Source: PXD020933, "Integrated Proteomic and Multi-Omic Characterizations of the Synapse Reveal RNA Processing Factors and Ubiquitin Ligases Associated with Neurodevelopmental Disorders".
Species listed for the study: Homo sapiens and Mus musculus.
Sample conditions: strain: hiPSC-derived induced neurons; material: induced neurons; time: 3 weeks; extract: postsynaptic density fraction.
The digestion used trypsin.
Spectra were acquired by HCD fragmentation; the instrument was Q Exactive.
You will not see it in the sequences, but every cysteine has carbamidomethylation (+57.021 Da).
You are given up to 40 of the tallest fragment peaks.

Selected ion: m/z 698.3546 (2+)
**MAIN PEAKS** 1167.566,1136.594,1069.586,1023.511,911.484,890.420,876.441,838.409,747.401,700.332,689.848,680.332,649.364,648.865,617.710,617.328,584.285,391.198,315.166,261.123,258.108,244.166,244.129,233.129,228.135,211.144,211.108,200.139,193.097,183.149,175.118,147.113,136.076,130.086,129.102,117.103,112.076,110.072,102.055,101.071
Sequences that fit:
1. NIQEPEAPTATPK: 80%
Precursor neutral mass: 1394.695 Da
Peak assignments:
Imm-Q: 101.071
Imm-E: 102.055
y1-H2O: 129.102
y1-NH3: 130.086
y1: 147.113
a2: 200.139
b2-NH3: 211.108
b2: 228.135
y2: 244.166
precursor-NH3^2+: 689.848
y9: 911.484
y10-NH3: 1023.511